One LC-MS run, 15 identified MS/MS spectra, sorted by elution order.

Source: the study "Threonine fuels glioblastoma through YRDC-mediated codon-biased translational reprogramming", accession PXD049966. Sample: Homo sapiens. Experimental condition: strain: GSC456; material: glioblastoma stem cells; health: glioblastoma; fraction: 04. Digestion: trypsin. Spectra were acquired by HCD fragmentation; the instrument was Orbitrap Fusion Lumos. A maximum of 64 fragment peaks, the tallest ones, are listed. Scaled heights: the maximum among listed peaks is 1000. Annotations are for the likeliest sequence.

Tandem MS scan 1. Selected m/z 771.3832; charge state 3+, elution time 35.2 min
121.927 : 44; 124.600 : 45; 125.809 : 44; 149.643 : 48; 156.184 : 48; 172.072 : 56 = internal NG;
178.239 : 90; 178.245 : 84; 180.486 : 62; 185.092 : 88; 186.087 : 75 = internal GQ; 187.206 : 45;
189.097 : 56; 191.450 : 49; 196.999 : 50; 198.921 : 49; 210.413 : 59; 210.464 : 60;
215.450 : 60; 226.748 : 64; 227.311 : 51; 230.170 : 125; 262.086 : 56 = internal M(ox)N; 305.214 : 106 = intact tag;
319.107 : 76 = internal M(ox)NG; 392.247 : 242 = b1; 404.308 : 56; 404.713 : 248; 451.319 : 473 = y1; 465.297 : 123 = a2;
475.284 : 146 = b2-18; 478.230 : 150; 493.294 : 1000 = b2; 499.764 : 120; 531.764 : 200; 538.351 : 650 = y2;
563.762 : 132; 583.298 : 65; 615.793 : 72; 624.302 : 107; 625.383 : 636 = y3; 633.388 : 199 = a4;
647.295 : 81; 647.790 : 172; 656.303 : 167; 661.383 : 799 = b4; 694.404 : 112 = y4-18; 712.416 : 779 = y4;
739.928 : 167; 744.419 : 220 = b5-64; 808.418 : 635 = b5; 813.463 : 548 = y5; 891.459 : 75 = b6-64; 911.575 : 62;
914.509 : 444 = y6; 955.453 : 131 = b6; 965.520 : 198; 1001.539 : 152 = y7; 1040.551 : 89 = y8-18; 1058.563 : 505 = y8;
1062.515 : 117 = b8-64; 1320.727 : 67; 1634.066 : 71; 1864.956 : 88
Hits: {"(tmtpro)-STPAM(ox)M(ox)NGQGSTTSSSK(tmtpro)": 0.99}
Molecular formula: C80[13C]14H160N22[15N]4O36S2; Precursor error: -0.1 ppm; Source protein: Zinc finger protein AEBP2 (AEBP2, Q6ZN18); Residues: 241-257

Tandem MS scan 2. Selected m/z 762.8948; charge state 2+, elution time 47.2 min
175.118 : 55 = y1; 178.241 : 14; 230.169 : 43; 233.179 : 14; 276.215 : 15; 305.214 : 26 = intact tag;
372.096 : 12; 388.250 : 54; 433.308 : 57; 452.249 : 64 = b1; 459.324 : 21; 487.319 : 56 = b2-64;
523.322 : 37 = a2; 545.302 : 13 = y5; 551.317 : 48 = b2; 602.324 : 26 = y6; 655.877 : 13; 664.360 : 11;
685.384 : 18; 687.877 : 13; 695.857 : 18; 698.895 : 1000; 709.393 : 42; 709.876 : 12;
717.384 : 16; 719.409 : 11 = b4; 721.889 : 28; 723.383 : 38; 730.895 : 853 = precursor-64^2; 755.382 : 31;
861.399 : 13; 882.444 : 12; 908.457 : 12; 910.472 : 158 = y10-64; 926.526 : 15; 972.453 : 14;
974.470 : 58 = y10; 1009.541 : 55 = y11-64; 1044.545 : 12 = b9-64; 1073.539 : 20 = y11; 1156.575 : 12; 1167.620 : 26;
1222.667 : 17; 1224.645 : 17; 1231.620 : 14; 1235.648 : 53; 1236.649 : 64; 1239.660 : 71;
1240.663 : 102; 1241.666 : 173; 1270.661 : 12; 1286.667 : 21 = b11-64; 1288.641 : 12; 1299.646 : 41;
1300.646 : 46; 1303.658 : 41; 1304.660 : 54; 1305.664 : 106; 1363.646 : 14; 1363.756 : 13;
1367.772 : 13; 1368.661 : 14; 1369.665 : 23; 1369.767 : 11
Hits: {"(tmtpro)-M(ox)VPAGM(ox)GAGLER": 0.90}
Molecular formula: C57[13C]7H110N16[15N]2O20S2; Precursor error: -0.7 ppm; Source protein: Heterogeneous nuclear ribonucleoprotein M (HNRNPM, P52272); Residues: 532-543

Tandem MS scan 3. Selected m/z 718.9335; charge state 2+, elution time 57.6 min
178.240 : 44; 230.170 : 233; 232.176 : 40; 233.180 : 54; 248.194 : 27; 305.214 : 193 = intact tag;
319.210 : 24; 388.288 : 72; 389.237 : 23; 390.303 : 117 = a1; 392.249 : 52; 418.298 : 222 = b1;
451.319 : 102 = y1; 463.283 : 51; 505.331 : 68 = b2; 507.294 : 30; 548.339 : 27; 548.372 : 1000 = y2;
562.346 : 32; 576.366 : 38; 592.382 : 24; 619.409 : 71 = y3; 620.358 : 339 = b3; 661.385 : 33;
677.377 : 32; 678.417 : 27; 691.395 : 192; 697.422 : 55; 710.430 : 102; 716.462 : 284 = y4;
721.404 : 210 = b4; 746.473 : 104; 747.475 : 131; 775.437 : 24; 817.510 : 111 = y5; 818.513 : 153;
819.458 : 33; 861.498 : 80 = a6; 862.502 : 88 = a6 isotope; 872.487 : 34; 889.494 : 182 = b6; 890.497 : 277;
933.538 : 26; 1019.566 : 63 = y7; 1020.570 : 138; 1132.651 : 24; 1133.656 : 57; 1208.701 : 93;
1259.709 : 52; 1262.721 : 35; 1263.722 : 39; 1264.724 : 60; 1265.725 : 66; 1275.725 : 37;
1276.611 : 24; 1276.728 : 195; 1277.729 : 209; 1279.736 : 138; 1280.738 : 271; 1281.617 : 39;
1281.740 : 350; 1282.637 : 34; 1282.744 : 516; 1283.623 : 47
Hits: {"(tmtpro)-LSDTPAPK(tmtpro)": 0.99}
Molecular formula: C52[13C]14H111N11[15N]4O19; Precursor error: -0.5 ppm; Source protein: INO80 complex subunit E (INO80E, Q8NBZ0); Residues: 87-94

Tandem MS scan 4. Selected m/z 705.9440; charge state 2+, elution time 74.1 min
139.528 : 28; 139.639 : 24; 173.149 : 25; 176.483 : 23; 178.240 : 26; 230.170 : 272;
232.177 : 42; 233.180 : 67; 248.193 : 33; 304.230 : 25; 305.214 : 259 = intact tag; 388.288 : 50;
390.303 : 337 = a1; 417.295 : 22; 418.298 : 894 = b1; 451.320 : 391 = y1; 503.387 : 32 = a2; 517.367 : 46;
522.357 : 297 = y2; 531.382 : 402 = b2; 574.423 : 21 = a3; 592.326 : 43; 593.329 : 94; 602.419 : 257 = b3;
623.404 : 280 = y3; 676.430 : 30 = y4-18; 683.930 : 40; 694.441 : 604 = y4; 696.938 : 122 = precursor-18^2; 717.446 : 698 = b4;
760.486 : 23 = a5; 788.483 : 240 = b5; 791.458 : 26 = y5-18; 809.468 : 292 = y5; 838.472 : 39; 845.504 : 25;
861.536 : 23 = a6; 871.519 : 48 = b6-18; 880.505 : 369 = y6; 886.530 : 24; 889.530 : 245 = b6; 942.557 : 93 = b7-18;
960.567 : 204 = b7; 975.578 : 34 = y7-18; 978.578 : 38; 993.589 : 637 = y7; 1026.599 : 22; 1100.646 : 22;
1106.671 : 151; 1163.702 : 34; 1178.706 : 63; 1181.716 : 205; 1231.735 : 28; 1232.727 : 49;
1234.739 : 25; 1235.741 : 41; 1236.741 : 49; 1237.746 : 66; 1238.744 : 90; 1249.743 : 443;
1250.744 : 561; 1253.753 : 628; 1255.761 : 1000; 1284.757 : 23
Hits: {"(tmtpro)-ILADATAK(tmtpro)": 0.99}
Molecular formula: C51[13C]14H113N11[15N]4O18; Precursor error: -0.3 ppm; Source protein: Talin-1 (TLN1, Q9Y490); Residues: 862-869

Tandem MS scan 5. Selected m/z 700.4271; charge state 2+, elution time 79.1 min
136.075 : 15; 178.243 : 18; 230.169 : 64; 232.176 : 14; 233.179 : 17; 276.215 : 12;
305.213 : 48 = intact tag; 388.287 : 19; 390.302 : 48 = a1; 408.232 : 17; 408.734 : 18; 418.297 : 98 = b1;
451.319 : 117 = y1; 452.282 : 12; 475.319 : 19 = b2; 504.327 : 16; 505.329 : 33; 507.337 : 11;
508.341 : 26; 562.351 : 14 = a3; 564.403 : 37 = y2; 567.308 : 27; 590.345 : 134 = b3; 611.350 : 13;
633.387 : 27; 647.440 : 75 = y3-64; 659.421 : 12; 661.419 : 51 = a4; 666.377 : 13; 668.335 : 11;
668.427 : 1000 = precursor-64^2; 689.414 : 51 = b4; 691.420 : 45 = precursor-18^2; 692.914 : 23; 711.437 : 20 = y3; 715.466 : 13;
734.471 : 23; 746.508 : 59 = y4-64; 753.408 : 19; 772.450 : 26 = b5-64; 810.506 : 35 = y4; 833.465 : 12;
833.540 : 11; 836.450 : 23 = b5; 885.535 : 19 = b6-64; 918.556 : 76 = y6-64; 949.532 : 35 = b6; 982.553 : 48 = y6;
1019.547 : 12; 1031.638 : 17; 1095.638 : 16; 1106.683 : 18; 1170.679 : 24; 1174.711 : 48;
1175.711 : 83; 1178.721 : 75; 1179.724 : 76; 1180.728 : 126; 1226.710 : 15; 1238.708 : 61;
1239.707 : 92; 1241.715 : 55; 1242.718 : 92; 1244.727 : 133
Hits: {"(tmtpro)-IGDVM(ox)LK(tmtpro)": 0.99}
Molecular formula: C50[13C]14H112N10[15N]4O17S; Precursor error: -0.4 ppm; Source protein: FERM, ARHGEF and pleckstrin domain-containing protein 1 (FARP1, Q9Y4F1); Residues: 623-629

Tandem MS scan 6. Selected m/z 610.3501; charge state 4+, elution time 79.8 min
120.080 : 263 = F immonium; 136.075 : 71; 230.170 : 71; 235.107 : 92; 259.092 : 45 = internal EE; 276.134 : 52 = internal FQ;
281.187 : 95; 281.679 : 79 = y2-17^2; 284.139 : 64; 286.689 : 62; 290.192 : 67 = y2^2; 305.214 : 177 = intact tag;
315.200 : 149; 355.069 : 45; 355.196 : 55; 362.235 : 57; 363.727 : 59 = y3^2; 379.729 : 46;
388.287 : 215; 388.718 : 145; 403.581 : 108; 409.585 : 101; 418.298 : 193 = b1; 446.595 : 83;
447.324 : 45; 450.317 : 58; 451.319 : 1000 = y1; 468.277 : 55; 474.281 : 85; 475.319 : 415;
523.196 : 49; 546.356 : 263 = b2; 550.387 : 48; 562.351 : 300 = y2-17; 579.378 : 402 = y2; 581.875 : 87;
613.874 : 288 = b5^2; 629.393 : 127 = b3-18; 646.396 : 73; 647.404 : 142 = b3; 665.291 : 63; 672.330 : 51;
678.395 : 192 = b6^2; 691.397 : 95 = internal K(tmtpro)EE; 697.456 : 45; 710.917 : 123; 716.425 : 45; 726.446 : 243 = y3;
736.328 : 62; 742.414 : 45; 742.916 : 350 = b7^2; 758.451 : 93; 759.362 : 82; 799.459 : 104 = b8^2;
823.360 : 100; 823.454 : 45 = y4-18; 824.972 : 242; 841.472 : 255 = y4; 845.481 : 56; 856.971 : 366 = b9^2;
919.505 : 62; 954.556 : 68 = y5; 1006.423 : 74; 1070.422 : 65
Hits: {"(tmtpro)-LQTM(ox)K(tmtpro)EELDFQK(tmtpro)": 0.99}
Molecular formula: C90[13C]21H183N19[15N]6O32S; Precursor error: +0.2 ppm; Source protein: Prelamin-A/C (LMNA, P02545); Residues: 197-208

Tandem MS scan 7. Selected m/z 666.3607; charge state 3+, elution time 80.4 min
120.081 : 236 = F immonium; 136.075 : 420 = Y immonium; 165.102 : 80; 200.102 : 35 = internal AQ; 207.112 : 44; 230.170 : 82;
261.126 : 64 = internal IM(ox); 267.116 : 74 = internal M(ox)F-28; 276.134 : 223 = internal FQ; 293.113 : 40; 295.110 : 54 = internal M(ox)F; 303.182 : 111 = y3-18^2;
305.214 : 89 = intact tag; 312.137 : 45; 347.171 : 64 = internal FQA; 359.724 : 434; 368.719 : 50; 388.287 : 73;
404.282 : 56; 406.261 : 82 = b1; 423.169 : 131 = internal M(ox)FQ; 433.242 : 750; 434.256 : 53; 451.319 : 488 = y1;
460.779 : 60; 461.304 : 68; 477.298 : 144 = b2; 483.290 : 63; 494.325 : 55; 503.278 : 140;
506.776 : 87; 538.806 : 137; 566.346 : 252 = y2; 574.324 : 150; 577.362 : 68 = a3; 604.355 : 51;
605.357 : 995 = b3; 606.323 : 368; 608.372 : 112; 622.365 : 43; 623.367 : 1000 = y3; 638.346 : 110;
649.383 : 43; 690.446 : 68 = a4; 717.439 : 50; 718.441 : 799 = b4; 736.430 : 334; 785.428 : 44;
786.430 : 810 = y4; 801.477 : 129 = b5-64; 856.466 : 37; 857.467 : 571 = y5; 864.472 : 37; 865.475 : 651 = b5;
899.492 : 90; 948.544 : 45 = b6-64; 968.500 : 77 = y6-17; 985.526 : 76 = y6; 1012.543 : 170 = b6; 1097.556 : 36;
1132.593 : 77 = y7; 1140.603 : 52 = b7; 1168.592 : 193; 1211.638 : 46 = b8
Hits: {"(tmtpro)-TAQIM(ox)FQAYGDK(tmtpro)": 0.99}
Molecular formula: C77[13C]14H143N17[15N]4O26S; Precursor error: +0.9 ppm; Source protein: Acetyl-CoA carboxylase 1 (ACACA, Q13085); Residues: 1553-1564

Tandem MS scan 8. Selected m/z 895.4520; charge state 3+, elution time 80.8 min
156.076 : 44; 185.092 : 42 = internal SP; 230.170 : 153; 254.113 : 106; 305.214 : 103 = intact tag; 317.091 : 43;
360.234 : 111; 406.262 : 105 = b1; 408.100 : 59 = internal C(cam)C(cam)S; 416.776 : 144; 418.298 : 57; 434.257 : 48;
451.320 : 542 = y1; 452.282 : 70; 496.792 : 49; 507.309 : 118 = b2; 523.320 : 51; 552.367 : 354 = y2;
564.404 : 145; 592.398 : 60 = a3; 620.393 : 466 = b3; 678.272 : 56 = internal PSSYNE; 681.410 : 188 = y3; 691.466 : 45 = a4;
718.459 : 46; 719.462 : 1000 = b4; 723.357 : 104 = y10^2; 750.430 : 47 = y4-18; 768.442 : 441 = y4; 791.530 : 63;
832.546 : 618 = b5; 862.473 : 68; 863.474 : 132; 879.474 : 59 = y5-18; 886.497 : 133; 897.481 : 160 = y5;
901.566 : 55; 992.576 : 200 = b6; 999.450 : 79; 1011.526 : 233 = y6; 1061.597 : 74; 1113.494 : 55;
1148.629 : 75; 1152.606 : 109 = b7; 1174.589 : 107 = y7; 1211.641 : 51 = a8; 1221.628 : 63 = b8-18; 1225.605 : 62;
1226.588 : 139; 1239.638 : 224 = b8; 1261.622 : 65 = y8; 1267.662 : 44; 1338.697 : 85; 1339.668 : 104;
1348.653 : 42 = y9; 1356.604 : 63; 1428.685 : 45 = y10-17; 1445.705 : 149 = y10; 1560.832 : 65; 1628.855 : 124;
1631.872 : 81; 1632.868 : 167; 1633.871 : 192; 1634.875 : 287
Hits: {"(tmtpro)-TTIVIC(cam)C(cam)SPSSYNESETK(tmtpro)": 0.99}
Molecular formula: C101[13C]14H188N24[15N]4O40S2; Precursor error: +0.4 ppm; Source protein: Kinesin-1 heavy chain (KIF5B, P33176); Residues: 296-313

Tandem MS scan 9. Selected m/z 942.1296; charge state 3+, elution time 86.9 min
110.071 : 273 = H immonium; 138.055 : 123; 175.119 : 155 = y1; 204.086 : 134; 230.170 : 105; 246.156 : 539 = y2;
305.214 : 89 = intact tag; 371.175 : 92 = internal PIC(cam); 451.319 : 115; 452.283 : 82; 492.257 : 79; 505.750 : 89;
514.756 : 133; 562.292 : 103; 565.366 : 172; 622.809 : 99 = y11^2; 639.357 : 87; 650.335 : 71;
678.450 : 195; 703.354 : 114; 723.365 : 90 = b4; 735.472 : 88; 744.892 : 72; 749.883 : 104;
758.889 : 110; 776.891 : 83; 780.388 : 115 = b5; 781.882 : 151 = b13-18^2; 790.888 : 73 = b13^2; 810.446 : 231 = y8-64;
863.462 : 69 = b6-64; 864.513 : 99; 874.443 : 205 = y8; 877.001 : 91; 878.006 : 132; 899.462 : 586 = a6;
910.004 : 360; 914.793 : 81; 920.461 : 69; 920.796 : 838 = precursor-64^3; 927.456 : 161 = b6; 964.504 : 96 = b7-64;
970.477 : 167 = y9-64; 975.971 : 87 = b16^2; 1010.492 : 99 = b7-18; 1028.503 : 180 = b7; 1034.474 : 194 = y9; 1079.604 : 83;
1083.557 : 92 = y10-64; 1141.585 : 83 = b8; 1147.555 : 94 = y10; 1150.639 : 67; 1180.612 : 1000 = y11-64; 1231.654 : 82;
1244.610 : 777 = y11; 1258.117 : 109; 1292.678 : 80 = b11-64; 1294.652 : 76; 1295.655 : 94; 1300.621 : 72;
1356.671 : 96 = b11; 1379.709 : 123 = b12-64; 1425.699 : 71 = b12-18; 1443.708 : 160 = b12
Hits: {"(tmtpro)-M(ox)EAAGFTISGASHPIC(cam)PVM(ox)LGDAR": 0.99}
Molecular formula: C114[13C]7H195N31[15N]2O38S3; Precursor error: -0.3 ppm; Source protein: 2-amino-3-ketobutyrate coenzyme A ligase, mitochondrial (GCAT, O75600); Residues: 334-357

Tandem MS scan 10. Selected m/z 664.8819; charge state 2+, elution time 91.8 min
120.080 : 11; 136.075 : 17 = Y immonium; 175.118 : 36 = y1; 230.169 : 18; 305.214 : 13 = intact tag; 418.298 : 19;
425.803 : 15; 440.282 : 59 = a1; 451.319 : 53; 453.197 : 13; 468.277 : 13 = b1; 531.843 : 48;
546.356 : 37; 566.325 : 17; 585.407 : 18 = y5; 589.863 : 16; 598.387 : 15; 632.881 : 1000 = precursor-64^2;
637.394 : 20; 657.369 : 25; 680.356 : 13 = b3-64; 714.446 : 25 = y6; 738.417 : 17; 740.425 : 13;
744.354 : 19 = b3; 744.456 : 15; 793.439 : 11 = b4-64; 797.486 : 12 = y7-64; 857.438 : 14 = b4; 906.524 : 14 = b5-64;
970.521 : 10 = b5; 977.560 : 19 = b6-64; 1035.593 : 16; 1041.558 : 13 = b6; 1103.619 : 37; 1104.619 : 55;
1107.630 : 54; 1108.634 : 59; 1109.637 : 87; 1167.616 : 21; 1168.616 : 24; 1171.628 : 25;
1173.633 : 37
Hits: {"(tmtpro)-YM(ox)ELLALR": 0.90}
Molecular formula: C54[13C]7H102N12[15N]2O16S; Precursor error: -0.2 ppm; Source protein: Myotubularin (MTM1, Q13496); Residues: 557-564

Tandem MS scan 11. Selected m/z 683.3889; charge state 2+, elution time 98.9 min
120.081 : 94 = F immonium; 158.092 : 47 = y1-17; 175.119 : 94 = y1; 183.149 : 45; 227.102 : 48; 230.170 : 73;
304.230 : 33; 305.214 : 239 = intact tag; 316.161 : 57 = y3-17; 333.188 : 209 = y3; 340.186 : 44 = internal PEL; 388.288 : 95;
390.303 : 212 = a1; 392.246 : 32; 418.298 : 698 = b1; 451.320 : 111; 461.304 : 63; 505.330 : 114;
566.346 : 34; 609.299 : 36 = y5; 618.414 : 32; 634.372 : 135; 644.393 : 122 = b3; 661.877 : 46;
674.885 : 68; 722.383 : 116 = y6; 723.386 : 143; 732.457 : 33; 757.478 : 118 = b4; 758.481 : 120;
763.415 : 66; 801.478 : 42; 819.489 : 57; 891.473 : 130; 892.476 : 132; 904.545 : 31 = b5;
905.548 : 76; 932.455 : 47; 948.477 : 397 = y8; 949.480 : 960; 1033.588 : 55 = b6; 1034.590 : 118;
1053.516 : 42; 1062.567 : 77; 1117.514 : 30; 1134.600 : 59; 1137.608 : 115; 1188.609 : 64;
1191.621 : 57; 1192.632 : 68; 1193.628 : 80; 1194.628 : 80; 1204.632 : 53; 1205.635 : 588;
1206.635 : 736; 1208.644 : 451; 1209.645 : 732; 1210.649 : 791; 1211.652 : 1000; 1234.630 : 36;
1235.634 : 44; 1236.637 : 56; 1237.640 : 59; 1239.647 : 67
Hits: {"(tmtpro)-LPELFETGR": 0.99}
Molecular formula: C56[13C]7H101N13[15N]2O18; Precursor error: +0.6 ppm; Source protein: Immunoglobulin-binding protein 1 (IGBP1, P78318); Residues: 12-20

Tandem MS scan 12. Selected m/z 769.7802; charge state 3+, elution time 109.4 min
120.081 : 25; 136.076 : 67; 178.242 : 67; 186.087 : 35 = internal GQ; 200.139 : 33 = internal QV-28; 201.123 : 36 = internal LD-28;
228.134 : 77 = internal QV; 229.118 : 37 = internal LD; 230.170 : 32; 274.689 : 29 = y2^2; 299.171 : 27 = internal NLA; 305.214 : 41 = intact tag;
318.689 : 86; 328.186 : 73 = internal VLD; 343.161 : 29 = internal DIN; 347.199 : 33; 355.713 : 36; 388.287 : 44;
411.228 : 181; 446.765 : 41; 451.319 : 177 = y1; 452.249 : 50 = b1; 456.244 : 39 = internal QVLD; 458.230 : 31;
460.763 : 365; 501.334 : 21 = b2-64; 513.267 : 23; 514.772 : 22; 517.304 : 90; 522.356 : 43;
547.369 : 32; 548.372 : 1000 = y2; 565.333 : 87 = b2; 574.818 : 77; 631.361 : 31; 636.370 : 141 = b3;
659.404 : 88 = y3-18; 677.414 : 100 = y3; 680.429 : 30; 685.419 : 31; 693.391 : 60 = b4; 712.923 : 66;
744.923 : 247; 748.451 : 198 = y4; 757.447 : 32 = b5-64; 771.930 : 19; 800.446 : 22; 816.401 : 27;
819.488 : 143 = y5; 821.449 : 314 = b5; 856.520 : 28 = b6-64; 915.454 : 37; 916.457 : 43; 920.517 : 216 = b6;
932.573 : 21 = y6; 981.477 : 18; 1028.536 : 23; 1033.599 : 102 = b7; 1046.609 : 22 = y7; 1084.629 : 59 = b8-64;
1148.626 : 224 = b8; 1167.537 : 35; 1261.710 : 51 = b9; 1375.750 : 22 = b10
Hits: {"(tmtpro)-M(ox)IAGQVLDINLAAEPK(tmtpro)": 0.99}
Molecular formula: C90[13C]14H177N21[15N]4O30S; Precursor error: +1.0 ppm; Source protein: Heterogeneous nuclear ribonucleoproteins C1/C2 (HNRNPC, P07910); Residues: 74-89

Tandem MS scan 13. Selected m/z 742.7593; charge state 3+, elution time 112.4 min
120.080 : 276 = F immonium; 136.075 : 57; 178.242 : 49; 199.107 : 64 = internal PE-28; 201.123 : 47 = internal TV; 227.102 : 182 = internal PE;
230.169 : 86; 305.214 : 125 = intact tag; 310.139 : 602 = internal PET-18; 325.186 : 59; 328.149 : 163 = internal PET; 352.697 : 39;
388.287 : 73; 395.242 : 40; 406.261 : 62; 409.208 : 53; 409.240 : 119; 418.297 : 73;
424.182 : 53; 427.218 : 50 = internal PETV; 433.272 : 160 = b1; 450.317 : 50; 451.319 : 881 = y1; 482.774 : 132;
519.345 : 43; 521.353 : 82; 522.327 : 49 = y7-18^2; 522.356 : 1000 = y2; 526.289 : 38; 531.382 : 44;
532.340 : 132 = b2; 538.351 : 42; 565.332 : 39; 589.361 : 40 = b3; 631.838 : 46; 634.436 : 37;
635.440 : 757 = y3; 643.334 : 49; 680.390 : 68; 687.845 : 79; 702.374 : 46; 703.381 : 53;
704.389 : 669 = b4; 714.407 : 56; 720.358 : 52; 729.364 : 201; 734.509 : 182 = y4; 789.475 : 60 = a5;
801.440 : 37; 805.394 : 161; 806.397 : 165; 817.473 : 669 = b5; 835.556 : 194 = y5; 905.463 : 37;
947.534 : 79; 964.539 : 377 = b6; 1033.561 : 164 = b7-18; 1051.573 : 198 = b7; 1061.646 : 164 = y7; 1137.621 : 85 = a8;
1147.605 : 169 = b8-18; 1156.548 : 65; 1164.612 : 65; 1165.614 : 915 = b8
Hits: {"(tmtpro)-QVGDIFSNPETVLAK(tmtpro)": 0.99}
Molecular formula: C88[13C]14H166N20[15N]4O30; Precursor error: +0.4 ppm; Source protein: Exocyst complex component 5 (EXOC5, O00471); Residues: 260-274

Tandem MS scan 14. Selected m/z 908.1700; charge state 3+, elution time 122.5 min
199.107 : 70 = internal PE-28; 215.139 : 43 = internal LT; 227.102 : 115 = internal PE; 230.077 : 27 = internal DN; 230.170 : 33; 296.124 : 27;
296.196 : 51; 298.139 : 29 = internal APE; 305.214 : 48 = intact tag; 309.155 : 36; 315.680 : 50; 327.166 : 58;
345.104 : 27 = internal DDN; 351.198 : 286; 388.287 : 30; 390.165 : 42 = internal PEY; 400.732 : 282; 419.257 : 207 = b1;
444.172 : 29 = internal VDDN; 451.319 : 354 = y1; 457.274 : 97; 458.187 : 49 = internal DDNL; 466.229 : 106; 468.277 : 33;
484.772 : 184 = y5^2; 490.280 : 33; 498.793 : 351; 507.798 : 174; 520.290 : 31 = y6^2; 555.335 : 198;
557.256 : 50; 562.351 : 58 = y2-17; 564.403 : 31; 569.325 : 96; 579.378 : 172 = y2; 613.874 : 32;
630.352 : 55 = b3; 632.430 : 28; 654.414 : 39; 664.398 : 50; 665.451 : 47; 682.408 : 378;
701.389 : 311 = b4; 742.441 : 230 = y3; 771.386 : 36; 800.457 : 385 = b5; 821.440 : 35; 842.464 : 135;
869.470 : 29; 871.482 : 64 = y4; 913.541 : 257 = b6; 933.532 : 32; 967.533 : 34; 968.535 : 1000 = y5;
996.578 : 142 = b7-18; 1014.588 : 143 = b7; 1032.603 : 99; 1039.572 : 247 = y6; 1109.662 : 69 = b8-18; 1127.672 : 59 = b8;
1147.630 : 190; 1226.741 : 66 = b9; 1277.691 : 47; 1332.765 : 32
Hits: {"(tmtpro)-NPNAVLTLVDDNLAPEYQK(tmtpro)": 0.99}
Molecular formula: C109[13C]14H198N26[15N]4O38; Precursor error: +1.7 ppm; Source protein: Ras GTPase-activating-like protein IQGAP2 (IQGAP2, Q13576); Residues: 239-257

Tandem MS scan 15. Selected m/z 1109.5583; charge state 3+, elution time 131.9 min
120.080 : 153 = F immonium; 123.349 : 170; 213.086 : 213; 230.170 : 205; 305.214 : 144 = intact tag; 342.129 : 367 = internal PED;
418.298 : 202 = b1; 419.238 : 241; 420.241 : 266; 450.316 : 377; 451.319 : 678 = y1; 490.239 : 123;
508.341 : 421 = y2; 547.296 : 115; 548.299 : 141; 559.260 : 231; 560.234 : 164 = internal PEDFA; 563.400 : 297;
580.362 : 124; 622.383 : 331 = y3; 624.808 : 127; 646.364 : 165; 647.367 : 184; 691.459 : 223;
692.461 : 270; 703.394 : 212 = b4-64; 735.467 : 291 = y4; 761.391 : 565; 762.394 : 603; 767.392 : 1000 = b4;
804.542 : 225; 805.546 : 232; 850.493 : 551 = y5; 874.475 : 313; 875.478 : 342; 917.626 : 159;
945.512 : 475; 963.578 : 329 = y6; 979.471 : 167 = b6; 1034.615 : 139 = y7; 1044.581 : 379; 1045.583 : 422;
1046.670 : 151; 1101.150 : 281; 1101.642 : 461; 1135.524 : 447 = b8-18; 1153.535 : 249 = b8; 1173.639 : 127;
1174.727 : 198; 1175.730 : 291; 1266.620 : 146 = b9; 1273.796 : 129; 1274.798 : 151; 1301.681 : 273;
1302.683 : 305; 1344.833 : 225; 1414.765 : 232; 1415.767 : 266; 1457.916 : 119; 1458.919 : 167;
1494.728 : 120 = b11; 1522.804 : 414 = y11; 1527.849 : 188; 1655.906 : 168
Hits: {"(tmtpro)-LM(ox)SDPDSSIIDFYPEDFAIDLNGK(tmtpro)": 0.99}
Molecular formula: C137[13C]14H230N28[15N]4O49S; Precursor error: -0.9 ppm; Source protein: 5'-3' exoribonuclease 2 (XRN2, Q9H0D6); Residues: 617-640